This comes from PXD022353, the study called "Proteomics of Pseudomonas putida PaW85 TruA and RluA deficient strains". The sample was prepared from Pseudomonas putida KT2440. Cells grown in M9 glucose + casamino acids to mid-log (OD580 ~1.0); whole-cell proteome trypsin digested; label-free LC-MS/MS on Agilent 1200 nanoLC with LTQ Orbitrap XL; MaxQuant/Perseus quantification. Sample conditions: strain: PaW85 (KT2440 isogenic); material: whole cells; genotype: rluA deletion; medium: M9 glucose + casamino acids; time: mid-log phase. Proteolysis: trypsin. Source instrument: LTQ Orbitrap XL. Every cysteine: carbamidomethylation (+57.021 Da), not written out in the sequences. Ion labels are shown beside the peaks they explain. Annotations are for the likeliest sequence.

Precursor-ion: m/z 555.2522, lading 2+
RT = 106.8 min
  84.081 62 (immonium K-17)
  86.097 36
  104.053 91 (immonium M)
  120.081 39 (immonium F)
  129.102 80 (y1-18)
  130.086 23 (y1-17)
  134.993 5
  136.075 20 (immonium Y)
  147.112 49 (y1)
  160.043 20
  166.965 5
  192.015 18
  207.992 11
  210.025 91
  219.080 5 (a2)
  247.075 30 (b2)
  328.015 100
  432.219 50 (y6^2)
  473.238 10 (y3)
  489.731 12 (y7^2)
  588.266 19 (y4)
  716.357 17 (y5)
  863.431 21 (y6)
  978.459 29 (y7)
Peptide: MDFKDYYK
Probability: 0.99
Formula: C52H72N10O15S | Monoisotopic mass: 1108.4899 Da | Precursor mass error: -0.1 ppm | Intensity explained: 66% | Cleavages seen: 6 of 7 | Measured neutral mass: 1108.490 Da | Order taken from the database: none